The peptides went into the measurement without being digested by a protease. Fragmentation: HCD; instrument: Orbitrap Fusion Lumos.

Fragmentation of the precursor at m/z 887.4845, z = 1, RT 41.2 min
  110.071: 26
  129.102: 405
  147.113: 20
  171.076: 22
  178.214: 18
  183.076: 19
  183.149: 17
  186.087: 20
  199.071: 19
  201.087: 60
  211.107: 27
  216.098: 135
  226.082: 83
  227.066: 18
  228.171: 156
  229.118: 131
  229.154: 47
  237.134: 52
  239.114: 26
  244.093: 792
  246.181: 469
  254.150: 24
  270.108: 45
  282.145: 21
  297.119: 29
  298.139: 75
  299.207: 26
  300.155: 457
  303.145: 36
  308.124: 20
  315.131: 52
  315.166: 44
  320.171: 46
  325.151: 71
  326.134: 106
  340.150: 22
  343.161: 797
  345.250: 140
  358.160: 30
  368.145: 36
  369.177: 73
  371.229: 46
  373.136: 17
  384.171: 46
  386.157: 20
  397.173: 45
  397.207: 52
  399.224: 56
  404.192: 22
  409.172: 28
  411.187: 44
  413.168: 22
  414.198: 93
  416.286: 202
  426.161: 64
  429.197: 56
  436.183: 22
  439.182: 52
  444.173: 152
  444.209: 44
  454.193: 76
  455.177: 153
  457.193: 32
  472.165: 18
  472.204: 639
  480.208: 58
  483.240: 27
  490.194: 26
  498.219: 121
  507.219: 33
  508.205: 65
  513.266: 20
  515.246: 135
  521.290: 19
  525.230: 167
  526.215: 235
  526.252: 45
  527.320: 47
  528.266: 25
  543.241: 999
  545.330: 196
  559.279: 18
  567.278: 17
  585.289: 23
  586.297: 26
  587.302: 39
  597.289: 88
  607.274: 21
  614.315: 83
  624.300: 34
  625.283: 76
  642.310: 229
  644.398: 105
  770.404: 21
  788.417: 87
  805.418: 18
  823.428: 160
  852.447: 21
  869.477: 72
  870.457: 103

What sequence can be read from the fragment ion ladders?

At charge 1+, a precursor m/z of 887.4845 gives a neutral mass of 886.477 Da.

The y series is read from the C-terminus and starts from water plus a proton (19.018):
y2 246.181: +227.163 = possibly K + V
y3 345.250: +99.069 = V
y4 416.286: +71.036 = A
y5 545.330: +129.044 = E
y6 644.398: +99.068 = V
Step from the last y ion to MH+: 243.09 = possibly D + Q, or E + N, or G + W

Take a proton (1.007) as the start and read the b series from the N-terminus:
b2 244.093: +243.086 = possibly D + Q, or E + N, or G + W
b3 343.161: +99.068 = V
b4 472.204: +129.043 = E
b5 543.241: +71.037 = A
b6 642.310: +99.069 = V
b7 770.404: +128.094 = K
From the last b ion to the whole peptide (MH+, less water): 99.07 = V

Putting the steps together: [243.086]VEAVKV. This is not a full sequence.

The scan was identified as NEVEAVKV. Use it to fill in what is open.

The gap of 243.086 is NE, calculated 243.086.
Whole peptide: calculated 886.476 Da, measured 886.477.

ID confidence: secure, 99%
Marked peaks:
* 183.076 = EA-H2O internal
* 201.087 = EA internal
* 211.107 = EV-H2O internal
* 216.098 = a2
* 228.171 = y2-H2O
* 229.118 = EV internal
* 244.093 = b2
* 246.181 = y2
* 282.145 = VEA-H2O internal
* 299.207 = AVK internal
* 300.155 = VEA internal
* 315.166 = a3
* 340.150 = EVE-H2O internal
* 343.161 = b3
* 345.250 = y3
* 358.160 = EVE internal
* 399.224 = VEAV internal
* 416.286 = y4
* 429.197 = EVEA internal
* 444.209 = a4
* 454.193 = b4-H2O
* 455.177 = b4-NH3
* 472.204 = b4
* 515.246 = a5
* 525.230 = b5-H2O
* 526.215 = b5-NH3
* 527.320 = y5-H2O
* 543.241 = b5
* 545.330 = y5
* 614.315 = a6
* 624.300 = b6-H2O
* 625.283 = b6-NH3
* 642.310 = b6
* 644.398 = y6
* 770.404 = b7
* 869.477 = precursor-H2O
* 870.457 = precursor-NH3